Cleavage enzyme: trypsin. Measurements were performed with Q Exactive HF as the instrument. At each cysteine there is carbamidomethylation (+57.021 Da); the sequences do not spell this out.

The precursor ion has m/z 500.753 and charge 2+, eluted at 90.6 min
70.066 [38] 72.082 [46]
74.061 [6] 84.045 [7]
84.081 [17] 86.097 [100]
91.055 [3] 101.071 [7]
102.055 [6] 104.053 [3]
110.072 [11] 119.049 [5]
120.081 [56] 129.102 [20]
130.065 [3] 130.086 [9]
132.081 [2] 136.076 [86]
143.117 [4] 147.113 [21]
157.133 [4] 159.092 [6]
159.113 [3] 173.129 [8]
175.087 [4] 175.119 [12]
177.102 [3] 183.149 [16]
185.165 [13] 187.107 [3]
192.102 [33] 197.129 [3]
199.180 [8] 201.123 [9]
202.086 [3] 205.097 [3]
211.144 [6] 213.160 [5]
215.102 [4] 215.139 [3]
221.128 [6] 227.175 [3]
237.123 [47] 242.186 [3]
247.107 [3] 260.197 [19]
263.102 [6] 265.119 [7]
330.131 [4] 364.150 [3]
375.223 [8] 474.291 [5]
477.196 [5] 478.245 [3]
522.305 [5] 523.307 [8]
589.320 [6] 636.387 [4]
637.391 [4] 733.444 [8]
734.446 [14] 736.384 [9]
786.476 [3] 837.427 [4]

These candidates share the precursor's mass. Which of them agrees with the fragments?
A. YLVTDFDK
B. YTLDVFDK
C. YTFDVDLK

C fits best. b and y ions matched to peaks: 2 for A, 4 for B and 8 for C.

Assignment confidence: 0.99
Peak identities: y_1 = 147.11 | y_2 = 260.20 | y_3 = 375.22 | y_4 = 474.29 | y_5 = 589.32 | y_6 = 736.38 | y_7 = 837.43 | b_2 = 265.12 | y_1-H2O = 129.10 | y_1-NH3 = 130.09 | y_2-H2O = 242.19 | b_2-H2O = 247.11 | a_2 = 237.12 | int(DV-CO) = 187.11 | int(DV) = 215.10 | int(FD) = 263.10 | int(DVD) = 330.13 | int(TFD) = 364.15 | int(FDVD) = 477.20 | imm(V) = 72.08 | imm(T) = 74.06 | imm(K-NH3) = 84.08 | imm(L/I) = 86.10 | imm(F) = 120.08 | imm(Y) = 136.08